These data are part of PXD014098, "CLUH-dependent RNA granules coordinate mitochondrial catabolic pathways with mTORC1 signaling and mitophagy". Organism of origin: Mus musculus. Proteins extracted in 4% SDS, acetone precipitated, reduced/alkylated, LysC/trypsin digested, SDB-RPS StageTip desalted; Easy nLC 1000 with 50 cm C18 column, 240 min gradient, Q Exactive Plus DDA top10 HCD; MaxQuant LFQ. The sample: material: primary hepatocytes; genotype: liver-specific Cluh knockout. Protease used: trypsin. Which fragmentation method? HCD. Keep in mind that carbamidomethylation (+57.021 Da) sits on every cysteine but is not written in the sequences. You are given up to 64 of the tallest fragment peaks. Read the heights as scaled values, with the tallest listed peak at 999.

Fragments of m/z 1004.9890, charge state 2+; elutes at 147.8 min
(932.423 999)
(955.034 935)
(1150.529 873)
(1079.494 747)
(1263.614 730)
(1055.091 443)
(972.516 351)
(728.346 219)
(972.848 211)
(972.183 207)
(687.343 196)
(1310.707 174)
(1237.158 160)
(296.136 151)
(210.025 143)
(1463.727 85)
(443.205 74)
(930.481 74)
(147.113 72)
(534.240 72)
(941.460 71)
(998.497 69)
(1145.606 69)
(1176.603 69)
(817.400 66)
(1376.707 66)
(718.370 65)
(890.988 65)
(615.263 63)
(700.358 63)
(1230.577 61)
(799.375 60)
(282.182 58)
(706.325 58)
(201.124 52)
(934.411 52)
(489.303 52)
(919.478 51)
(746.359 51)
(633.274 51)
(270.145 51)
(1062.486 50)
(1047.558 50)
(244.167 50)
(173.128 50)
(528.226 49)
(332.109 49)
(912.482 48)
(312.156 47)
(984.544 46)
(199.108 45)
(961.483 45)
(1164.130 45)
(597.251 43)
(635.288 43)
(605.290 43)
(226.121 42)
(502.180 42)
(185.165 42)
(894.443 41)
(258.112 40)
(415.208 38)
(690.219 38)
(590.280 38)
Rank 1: LTDESSLLAFPEATEEEK, probability 0.99
Chemical formula: C87H137N19O35
Precursor error: +5.5 ppm
Share of listed intensity explained: 48%
Measured neutral mass: 2007.963 Da
Cleavage: one end was not made by the enzyme
Stretches of unproven order: L1-S5, P11-E12
Marked peaks:
(932.423 999) (y8)
(955.034 935) (?)
(1150.529 873) (y10)
(1079.494 747) (y9)
(1263.614 730) (y11)
(1055.091 443) (?)
(972.516 351) (?)
(728.346 219) (b7-H2O)
(972.848 211) (?)
(972.183 207) (?)
(687.343 196) (?)
(1310.707 174) (?)
(1237.158 160) (?)
(296.136 151) (?)
(210.025 143) (?)
(1463.727 85) (y13)
(443.205 74) (?)
(930.481 74) (b9)
(147.113 72) (y1)
(534.240 72) (y4)
(941.460 71) (?)
(998.497 69) (?)
(1145.606 69) (?)
(1176.603 69) (?)
(817.400 66) (?)
(1376.707 66) (y12)
(718.370 65) (?)
(890.988 65) (?)
(615.263 63) (b6-H2O)
(700.358 63) (?)
(1230.577 61) (?)
(799.375 60) (?)
(282.182 58) (?)
(706.325 58) (y6)
(201.124 52) (int SL)
(934.411 52) (?)
(489.303 52) (?)
(919.478 51) (?)
(746.359 51) (b7)
(633.274 51) (b6)
(270.145 51) (?)
(1062.486 50) (?)
(1047.558 50) (?)
(244.167 50) (?)
(173.128 50) (int SL-CO)
(528.226 49) (b5-H2O)
(332.109 49) (int DES)
(912.482 48) (?)
(312.156 47) (b3-H2O)
(984.544 46) (?)
(199.108 45) (?)
(961.483 45) (?)
(1164.130 45) (?)
(597.251 43) (?)
(635.288 43) (y5)
(605.290 43) (?)
(226.121 42) (?)
(502.180 42) (?)
(185.165 42) (?)
(894.443 41) (?)
(258.112 40) (?)
(415.208 38) (?)
(690.219 38) (?)
(590.280 38) (?)